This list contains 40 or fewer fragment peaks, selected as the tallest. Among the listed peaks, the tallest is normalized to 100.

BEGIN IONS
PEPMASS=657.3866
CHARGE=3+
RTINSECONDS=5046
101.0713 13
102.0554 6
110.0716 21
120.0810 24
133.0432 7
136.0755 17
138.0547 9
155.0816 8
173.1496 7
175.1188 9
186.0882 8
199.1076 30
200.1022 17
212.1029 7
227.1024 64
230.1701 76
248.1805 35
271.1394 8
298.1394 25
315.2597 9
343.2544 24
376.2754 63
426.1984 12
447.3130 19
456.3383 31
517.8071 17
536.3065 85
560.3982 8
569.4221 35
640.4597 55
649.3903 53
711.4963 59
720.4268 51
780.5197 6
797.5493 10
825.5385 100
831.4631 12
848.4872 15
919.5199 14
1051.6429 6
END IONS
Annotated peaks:
y(1) +K[+229.1629]: 376.2754
y(2) +C[+57.0215]: 536.3065
y(3) +L: 649.3903
y(4) +A: 720.4268
y(5) +Q: 848.4872
y(6) +A: 919.5199
b(1) +[+229.1629]-L: 343.2544
b(2) +I: 456.3383
b(3) +L: 569.4221
b(4) +A: 640.4597
b(5) +A: 711.4963
b(6) +N: 825.5385
b(8) +PE: 1051.6429
y(5)-NH3: 831.4631
a(1): 315.2597
a(6): 797.5493
int(AN): 186.0882
int(PE-CO): 199.1076
int(AQ): 200.1022
int(NP): 212.1029
int(PE): 227.1024
int(AQA): 271.1394
int(PEA): 298.1394
int(PEAQ): 426.1984
imm Q: 101.0713
imm E: 102.0554
imm C(cam): 133.0432
whole tag: 230.1701
Best candidate: [+229.1629]-LILAANPEAQALC[+57.0215]K[+229.1629]
Confidence in the match: high
Molecular formula: C82[13C]8H154N20[15N]2O24S
Monoisotopic mass: 1969.1436 Da
Error: -2.9 ppm
Cleavages seen: 12 of 13
Species: Canis lupus
Order taken from the database: P7-E8

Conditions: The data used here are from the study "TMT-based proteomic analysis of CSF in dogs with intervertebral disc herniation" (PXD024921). The origin of the sample is Canis lupus familiaris. The study profiles cerebrospinal fluid proteins in dogs with intervertebral disc herniation and in healthy control dogs, to find disease-related proteins and pathways. Nine affected and six healthy dogs were labelled with TMT 10-plex across two multiplexed experiments, each including a pooled internal standard. Metabolomics was done separately. Conditions of this sample: material: cerebrospinal fluid; multiplexed groups: intervertebral disc herniation and healthy control, with pooled internal standard. Proteins were subjected to digestion with trypsin. Mass spectrometer used: Q Exactive Plus.